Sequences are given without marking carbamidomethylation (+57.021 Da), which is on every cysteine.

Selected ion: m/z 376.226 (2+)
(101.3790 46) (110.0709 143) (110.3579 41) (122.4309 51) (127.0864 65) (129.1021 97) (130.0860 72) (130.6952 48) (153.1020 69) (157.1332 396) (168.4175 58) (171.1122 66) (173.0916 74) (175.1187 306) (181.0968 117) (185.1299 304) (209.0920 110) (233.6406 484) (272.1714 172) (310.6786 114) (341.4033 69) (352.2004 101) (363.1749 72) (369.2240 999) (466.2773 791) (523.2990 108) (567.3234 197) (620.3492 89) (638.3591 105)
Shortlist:
1. LATPPPR (80%)
2. IATPPPR (20%)
The sequence fits with Ile and with Leu.
Fragment matches, assuming the first:
y1: 175.1187
y2: 272.1714
y3: 369.2240
y4: 466.2773
y4^2+: 233.6406
y5: 567.3234
y6: 638.3591
b2: 185.1299
y3-17: 352.2004
y6-18: 620.3492
y6-18^2+: 310.6786
a2: 157.1332
int(AT): 173.0916

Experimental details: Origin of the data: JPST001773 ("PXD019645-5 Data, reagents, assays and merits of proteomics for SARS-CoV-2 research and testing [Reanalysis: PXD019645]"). The protease used was trypsin. Spectrometer: Orbitrap Fusion Lumos.